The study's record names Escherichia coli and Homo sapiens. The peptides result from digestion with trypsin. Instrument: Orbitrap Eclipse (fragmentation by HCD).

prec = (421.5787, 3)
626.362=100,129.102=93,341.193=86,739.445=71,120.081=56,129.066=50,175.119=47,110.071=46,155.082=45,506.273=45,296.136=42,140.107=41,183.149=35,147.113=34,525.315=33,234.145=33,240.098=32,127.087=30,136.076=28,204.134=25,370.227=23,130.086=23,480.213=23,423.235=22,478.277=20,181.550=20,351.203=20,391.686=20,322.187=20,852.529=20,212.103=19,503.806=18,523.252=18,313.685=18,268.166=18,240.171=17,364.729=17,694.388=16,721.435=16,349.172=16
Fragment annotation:
626.362 y5+
129.102 y1-H2O+
341.193 y3+
739.445 y6+
110.071 H immonium
155.082 int(GP)
506.273 b5-H2O+
296.136 b3-H2O+
147.113 y1+
525.315 y4+
240.098 b2-NH3+
127.087 int(GP-CO)
204.134 y2+
370.227 y6++
130.086 y1-NH3+
423.235 int(TK[+56.0262]H)
322.187 int(K[+56.0262]H)
852.529 y7+
503.806 y9++
313.685 y5++
268.166 int(GPI)
721.435 y6-H2O+
Best match: QQGPILTK[+56.0262]HGK
ID confidence: 0.90
PTMs: propionylation on K8; Formula: C56H95N17O16; Precursor error: +0.0 ppm; Intensity explained: 63%; Backbone bonds with an ion: 8 of 10; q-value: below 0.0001; Protein: Isoform 4 of Interleukin enhancer-binding factor 3 (ILF3, Q12906-4); Residues: 520-530; Protein's organism: Homo sapiens